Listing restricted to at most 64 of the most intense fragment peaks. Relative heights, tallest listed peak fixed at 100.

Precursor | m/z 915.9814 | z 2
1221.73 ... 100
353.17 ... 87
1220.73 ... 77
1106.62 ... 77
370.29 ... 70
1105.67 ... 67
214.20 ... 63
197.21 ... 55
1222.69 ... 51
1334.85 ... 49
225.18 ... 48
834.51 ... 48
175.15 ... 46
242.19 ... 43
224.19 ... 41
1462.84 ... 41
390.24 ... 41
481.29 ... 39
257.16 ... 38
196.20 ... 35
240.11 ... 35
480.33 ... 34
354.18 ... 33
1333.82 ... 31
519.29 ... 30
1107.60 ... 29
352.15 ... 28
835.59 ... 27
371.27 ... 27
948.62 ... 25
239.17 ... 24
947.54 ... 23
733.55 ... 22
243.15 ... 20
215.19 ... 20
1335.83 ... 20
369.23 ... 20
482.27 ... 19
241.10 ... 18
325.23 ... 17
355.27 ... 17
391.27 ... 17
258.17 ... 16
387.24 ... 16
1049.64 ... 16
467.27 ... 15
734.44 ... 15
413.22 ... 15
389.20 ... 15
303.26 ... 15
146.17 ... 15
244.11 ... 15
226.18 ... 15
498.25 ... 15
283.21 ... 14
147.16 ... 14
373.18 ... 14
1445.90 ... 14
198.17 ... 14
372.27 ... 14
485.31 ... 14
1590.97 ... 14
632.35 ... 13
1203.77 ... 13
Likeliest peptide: QLQQIDGTLTTIESQR
Match confidence: firm, 99%
Not ruled out: none
Calculated mass: 1829.9483 Da | Mass error: -0.0 ppm | Explained intensity: 47% | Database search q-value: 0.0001 | Protein's organism: Apis mellifera
What each peak is: y1 at 175.15 | y2 at 303.26 | y3 at 390.24 | y4 at 519.29 | y5 at 632.35 | y6 at 733.55 | y7 at 834.51 | y8 at 947.54 | y10 at 1105.67 | y11 at 1220.73 | y12 at 1333.82 | b2 at 242.19 | b3 at 370.29 | b4 at 498.25 | y3-NH3 at 373.18 | b2-H2O at 224.19 | b2-NH3 at 225.18 | b3-H2O at 352.15 | b3-NH3 at 353.17 | b4-H2O at 480.33 | b4-NH3 at 481.29 | a2 at 214.20 | y7 iso1 at 835.59

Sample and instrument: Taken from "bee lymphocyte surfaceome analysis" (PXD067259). The sample analysed here came from Apis mellifera. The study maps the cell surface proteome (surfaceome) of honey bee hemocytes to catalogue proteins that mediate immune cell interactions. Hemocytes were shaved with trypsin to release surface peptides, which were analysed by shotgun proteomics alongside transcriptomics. Proteolysis: trypsin. Acquired on Orbitrap Exploris 240 with HCD. Fragment tolerance: 0.5 m/z.